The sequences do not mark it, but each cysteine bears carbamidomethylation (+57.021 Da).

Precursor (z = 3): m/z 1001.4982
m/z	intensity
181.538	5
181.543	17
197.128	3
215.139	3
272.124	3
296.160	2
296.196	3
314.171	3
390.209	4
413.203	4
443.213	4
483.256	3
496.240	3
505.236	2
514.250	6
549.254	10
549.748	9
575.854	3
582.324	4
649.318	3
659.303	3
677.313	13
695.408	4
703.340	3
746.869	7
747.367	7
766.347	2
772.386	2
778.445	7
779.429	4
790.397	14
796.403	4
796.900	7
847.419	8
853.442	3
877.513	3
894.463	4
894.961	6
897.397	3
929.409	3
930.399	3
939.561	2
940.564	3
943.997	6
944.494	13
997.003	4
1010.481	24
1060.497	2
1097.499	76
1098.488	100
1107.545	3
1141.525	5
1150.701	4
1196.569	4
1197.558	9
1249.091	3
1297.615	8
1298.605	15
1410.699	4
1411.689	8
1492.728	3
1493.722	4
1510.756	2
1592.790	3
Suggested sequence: EIAEAYLGYPVTN[Deamidated]AVITVPAYFNDSQR [less likely]
Measured neutral mass: 3001.473 Da
Labelled peaks:
mz,ion
1097.499,y9
1010.481,b9
790.397,b7
677.313,b6
549.254,y9²⁺
1297.615,y11
847.419,b8
747.367,y13-NH3²⁺ isotope
746.869,y13-NH3²⁺
514.250,b5
1196.569,y10
1493.722,b14
390.209,y3
1410.699,y12
443.213,b4
413.203,int(PVTN[Deamidated])
997.003,y18²⁺
272.124,int(AEA)
659.303,b6-H2O
929.409,y7
496.240,b5-H2O
1492.728,y13-NH3
215.139,a2
1592.790,b15
1107.545,b10
314.171,b3
197.128,int(PV)
649.318,y11²⁺
766.347,y6
296.160,b3-H2O
505.236,y4
772.386,b7-H2O

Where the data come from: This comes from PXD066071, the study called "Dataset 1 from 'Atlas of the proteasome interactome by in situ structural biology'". Source species: Homo sapiens. Sample conditions: treatment: in situ SDA crosslinking with UV; fraction: SEC fraction 5. Digestion of the proteins employed trypsin. Instrument: Orbitrap Eclipse.